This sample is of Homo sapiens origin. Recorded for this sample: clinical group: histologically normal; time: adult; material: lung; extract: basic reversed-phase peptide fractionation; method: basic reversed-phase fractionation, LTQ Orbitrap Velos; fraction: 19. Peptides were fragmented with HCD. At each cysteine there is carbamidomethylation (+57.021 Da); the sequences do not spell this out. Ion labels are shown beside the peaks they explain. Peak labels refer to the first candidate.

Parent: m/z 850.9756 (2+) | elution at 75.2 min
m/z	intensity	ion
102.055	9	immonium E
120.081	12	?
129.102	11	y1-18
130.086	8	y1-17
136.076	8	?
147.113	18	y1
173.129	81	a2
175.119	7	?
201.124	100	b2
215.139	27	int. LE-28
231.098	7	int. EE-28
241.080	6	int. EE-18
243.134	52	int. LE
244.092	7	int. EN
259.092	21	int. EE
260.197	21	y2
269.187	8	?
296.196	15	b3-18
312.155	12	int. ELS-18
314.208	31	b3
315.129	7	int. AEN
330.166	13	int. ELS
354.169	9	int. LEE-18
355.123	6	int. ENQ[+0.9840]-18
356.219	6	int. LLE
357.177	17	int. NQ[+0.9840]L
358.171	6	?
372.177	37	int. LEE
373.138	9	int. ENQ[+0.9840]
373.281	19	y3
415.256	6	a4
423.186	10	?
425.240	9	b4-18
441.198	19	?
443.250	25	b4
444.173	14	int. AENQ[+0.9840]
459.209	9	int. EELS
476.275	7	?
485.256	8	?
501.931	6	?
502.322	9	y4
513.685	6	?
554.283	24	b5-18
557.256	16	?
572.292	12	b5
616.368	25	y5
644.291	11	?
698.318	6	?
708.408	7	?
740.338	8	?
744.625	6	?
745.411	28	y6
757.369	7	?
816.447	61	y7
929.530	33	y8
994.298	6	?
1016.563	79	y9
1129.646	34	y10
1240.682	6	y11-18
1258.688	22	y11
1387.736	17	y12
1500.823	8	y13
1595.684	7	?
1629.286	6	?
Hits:
1) SLLEELSLAENQ[+0.9840]LLK (probable)
2) SLLEELSLAEN[+0.9840]QLLK (outside chance)
Mass error: +7.2 ppm | Explained intensity: 85% | Backbone bonds with an ion: 13 of 14